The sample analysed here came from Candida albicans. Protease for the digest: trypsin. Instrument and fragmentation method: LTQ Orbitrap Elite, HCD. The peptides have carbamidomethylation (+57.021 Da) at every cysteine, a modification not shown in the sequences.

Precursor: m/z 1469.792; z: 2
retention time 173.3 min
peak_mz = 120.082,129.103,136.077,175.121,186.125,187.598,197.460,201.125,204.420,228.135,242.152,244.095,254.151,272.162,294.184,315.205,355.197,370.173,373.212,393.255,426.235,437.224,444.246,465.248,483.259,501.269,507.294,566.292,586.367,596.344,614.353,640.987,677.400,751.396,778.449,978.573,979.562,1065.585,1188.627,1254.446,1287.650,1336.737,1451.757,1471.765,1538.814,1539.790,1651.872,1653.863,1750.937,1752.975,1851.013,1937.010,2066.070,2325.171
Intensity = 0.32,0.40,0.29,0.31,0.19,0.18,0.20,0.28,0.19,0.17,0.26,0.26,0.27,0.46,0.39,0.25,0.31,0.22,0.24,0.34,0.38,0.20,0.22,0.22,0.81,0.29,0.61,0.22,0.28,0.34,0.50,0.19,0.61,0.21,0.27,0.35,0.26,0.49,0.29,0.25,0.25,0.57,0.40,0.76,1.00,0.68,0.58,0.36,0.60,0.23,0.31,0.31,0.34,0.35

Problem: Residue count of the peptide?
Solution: The peptide is 30 residues long.

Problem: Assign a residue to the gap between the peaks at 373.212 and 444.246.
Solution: The residue matching the gap of 71.034 is alanine (A), residue mass 71.037.

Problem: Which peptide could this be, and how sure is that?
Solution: TGLTAGITSAESVVISDTGLSSLTGINVFK (99%)

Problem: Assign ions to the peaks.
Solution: imm. F 120.082 | y1-H2O 129.103 | internal IS 201.125 | internal IN 228.135 | internal AGI 242.152 | b3-H2O 254.151 | b3 272.162 | y2 294.184 | b4-H2O 355.197 | b4 373.212 | y3 393.255 | b5-H2O 426.235 | b5 444.246 | b6-H2O 483.259 | b6 501.269 | y4 507.294 | b7-H2O 596.344 | b7 614.353 | y6 677.400 | y7 778.449 | y9 978.573 | y10 1065.585 | b13 1188.627 | y13 1336.737 | y14 1451.757 | y15 1538.814 | y16 1651.872 | y17 1750.937 | y20 2066.070

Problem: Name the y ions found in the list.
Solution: y2, y3, y4, y6, y7, y9, y10, y13, y14, y15, y16, y17 and y20.